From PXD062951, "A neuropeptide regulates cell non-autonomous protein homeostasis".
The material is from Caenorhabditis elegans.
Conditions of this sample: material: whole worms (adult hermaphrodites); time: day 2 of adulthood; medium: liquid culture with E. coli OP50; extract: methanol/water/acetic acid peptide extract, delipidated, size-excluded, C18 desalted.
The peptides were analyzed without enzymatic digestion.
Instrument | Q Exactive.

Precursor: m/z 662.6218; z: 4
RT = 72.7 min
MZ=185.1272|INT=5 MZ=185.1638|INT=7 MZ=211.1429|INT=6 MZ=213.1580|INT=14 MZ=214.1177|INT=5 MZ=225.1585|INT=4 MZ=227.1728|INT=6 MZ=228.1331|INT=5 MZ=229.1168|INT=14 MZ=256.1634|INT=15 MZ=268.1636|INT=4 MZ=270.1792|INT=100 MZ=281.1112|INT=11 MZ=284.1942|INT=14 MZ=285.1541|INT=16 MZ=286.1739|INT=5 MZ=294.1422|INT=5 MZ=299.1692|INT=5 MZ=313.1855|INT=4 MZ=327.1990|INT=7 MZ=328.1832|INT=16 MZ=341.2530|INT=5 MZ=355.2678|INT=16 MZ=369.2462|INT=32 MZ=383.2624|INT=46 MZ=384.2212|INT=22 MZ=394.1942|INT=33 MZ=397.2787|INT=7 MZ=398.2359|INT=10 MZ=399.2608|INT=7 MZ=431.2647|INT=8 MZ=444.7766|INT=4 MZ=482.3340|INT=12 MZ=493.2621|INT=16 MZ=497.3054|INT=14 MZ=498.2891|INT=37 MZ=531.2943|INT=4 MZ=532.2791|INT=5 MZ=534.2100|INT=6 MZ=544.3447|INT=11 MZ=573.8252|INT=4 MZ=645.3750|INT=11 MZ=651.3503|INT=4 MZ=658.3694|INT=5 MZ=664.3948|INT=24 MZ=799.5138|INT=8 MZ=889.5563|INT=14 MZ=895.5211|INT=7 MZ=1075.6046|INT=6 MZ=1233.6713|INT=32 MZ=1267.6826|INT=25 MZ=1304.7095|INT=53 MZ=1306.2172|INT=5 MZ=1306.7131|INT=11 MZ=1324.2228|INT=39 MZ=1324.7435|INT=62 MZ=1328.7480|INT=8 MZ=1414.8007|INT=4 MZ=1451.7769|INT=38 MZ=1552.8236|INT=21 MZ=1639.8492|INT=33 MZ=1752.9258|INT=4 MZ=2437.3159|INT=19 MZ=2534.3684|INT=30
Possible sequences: {"LPLEKKADISTFASAINNAGRLRY-[-0.9840]": 0.90}
PTMs: amidation on the C-terminus
Theoretical neutral mass: 2646.4606 Da
Mass error: -0.9 ppm
Intensity explained: 31%
From protein: FMRF-Like Peptide (flp-34, A0A0K3AST3)
Residues: 23-46
Organism: Caenorhabditis elegans
Precursor neutral mass: 2646.458 Da
Order not shown by the fragments: L3-D8, I16-Y24
Matched peaks:
1075.6046 y9
573.8252 y10²⁺ +A
1233.6713 y11 +S
1304.7095 y12 +A
1451.7769 y13 +F
1552.8236 y14 +T
1639.8492 y15 +S
1752.9258 y16 +I
2437.3159 y22
2534.3684 y23 +P
1267.6826 y23²⁺
211.1429 b2 +LP
895.5211 b8
1324.2228 p²⁺
299.1692 internal AIN